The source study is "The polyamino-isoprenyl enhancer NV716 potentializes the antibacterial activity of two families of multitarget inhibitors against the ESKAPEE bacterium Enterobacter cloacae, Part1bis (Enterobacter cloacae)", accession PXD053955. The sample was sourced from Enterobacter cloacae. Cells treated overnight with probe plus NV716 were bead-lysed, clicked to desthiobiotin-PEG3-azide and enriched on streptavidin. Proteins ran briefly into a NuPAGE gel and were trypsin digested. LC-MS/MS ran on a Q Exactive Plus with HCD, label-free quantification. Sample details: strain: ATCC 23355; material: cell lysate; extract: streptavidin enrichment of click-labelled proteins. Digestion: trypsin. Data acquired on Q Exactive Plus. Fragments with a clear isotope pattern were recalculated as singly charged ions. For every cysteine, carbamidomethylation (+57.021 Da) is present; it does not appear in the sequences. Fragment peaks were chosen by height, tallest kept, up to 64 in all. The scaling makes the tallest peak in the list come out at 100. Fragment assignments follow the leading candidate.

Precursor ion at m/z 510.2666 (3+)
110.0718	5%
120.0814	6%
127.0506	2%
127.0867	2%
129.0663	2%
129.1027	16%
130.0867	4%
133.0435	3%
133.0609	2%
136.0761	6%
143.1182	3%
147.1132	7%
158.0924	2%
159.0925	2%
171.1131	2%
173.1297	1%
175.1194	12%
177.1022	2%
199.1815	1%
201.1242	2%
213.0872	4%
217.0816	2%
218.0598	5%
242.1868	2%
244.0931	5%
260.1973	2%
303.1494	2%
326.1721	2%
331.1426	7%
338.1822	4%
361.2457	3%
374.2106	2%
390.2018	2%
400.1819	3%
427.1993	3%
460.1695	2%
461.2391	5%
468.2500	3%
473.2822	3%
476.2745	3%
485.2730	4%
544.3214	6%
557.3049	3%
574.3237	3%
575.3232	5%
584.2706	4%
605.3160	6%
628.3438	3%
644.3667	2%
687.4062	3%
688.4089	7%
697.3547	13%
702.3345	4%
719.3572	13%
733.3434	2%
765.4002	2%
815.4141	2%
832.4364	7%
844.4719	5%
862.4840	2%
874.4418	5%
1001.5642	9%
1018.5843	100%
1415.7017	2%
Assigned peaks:
147.1132  y1 +K
260.1973  y2 +I
361.2457  y3 +T
476.2745  y4 +D
605.3160  y5 +E
719.3572  y6 +N
832.4364  y7 +L
1415.7017  y12
242.1868  b2 +LK
485.2730  b4 +DQ
697.3547  b6 +PD
129.1027  y1-H2O
130.0867  y1-NH3
702.3345  y6-NH3
815.4141  y7-NH3
468.2500  b4-NH3
326.1721  internal PDL
460.1695  internal NEDT
First choice: LKDQPDLNEDTIK (secure, 99%)
Calculated monoisotopic mass: 1527.7781 Da
Mass error: -0.1 ppm
Species: Enterobacter cloacae